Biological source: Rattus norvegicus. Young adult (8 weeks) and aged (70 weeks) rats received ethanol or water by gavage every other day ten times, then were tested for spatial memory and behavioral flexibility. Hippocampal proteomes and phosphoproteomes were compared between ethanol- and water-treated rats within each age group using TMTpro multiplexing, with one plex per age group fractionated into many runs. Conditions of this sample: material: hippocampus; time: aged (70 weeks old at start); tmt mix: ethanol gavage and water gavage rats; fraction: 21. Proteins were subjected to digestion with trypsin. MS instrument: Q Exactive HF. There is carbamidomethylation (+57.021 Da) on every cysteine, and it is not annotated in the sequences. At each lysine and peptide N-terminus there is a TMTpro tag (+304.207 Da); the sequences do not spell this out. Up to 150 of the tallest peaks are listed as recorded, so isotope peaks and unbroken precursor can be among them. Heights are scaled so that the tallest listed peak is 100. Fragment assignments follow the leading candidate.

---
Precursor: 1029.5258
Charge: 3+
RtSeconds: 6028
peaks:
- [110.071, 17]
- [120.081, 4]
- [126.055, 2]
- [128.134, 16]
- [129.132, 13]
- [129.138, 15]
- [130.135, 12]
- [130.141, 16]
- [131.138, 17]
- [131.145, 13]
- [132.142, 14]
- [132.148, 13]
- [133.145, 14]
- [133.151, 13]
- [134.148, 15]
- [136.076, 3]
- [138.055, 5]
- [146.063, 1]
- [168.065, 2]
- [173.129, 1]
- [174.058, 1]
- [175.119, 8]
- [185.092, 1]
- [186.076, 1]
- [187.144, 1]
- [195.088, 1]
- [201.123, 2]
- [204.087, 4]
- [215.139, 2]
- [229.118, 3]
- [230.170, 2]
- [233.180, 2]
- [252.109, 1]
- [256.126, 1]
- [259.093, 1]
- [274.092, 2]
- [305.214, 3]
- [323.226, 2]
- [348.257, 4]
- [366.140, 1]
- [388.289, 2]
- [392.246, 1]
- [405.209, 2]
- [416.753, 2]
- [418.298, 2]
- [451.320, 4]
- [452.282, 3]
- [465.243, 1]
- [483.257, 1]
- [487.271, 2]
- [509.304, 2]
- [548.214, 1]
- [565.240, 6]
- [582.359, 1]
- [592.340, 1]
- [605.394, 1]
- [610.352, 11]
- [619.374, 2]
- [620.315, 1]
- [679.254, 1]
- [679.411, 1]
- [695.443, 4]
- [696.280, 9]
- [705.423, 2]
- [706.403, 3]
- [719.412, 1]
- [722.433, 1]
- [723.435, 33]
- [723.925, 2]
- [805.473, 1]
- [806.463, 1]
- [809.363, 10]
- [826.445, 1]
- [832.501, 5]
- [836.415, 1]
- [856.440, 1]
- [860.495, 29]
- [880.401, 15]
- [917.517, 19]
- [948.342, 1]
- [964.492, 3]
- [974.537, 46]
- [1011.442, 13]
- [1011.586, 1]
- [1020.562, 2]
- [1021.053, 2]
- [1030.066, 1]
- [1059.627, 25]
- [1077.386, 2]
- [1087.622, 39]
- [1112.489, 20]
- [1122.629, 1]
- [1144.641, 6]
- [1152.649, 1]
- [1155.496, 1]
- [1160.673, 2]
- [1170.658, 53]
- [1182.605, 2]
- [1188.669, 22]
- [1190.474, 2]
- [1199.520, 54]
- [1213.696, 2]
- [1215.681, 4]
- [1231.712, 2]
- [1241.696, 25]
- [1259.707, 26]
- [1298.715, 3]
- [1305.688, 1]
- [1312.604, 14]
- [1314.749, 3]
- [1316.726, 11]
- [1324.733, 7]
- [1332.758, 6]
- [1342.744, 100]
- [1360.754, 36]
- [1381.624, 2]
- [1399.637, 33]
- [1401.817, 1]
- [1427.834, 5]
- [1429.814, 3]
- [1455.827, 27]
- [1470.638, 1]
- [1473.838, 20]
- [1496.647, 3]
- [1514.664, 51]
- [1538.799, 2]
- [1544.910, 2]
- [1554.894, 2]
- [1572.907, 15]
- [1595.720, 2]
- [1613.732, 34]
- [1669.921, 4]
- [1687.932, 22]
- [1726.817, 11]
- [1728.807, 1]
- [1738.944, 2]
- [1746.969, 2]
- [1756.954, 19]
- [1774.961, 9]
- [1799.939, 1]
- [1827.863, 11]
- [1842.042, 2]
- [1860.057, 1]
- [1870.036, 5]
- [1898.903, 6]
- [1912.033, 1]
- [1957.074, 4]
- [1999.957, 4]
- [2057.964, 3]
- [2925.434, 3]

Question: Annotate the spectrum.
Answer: 110.071 imm H, 120.081 imm F, 128.134 reporter ion, 129.132 reporter ion, 129.138 reporter ion, 130.135 reporter ion, 130.141 reporter ion, 131.138 reporter ion, 131.145 reporter ion, 132.142 reporter ion, 132.148 reporter ion, 133.145 reporter ion, 133.151 reporter ion, 134.148 reporter ion, 173.129 SI-CO internal, 175.119 y1, 187.144 TL-CO internal, 195.088 HG internal, 201.123 SI internal, 215.139 TL internal, 252.109 HGG internal, 305.214 tag ion, 405.209 y3, 452.282 b1, 509.304 b2, 548.214 y4-NH3, 565.240 y4, 582.359 a3, 592.340 b3-H2O, 610.352 b3, 679.254 y5-NH3, 695.443 a4, 696.280 y5, 705.423 b4-H2O, 723.435 b4, 809.363 y6, 832.501 a5, 860.495 b5, 880.401 y7, 917.517 b6, 974.537 b7, 1011.442 y8, 1059.627 a8, 1087.622 b8, 1112.489 y9, 1160.673 a9, 1170.658 b9-H2O, 1188.669 b9, 1199.520 y10, 1231.712 a10, 1241.696 b10-H2O, 1259.707 b10, 1312.604 y11, 1332.758 a11, 1342.744 b11-H2O, 1360.754 b11, 1381.624 y12-H2O, 1399.637 y12, 1455.827 b12-H2O, 1473.838 b12, 1496.647 y13-H2O, 1514.664 y13, 1544.910 a13, 1554.894 b13-H2O, 1572.907 b13, 1595.720 y14-H2O, 1613.732 y14, 1669.921 b14-H2O, 1687.932 b14, 1726.817 y15, 1746.969 a15, 1756.954 b15-H2O, 1774.961 b15, 1827.863 y16, 1870.036 b16-H2O, 1898.903 y17, 1957.074 b17-H2O, 1999.957 y18

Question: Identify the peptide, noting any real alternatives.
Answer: FGTLHGGLTATLVDSISTMALMCTER [0.99]

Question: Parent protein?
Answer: Acyl-coenzyme A thioesterase 13 (Acot13, A6KLF5), residues 52 to 77.

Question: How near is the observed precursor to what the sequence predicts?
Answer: With a calculated m/z of 1029.5263, the error comes to -0.5 ppm.

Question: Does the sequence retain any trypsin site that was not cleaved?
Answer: None present.

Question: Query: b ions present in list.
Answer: b1, b2, b3, b4, b5, b6, b7, b8, b9, b10, b11, b12, b13, b14 and b15.